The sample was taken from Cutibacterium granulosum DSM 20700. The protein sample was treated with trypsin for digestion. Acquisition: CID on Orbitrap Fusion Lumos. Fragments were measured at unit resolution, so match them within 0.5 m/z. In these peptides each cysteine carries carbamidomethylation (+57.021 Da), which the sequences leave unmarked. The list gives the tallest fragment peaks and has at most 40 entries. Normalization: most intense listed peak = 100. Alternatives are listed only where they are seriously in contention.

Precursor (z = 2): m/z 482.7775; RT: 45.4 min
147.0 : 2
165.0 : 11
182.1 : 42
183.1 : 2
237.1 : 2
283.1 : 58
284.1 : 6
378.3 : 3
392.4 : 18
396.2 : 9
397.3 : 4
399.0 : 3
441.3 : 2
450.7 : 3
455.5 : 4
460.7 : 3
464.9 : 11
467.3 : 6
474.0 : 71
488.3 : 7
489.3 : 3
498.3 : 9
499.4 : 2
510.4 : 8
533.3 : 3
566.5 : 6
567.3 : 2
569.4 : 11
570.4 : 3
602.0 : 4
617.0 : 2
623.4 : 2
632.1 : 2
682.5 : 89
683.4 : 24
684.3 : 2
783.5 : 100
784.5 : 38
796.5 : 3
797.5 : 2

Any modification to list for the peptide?
None to report.

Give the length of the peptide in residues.
A total of 8 residues.

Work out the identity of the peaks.
- 182.1: y1
- 283.1: y2
- 396.2: y3
- 467.3: y4
- 498.3: b4
- 569.4: b5
- 682.5: b6
- 783.5: b7
- 392.4: b7^2+
- 378.3: y3-H2O
- 474.0: precursor-H2O^2+
- 499.4: b4 isotope
- 570.4: b5 isotope
- 683.4: b6 isotope
- 784.5: b7 isotope

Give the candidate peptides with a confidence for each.
RLEVALTY (0.99)

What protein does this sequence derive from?
Small ribosomal subunit protein uS13 (rpsM, U1GDG8), residues 14 to 21.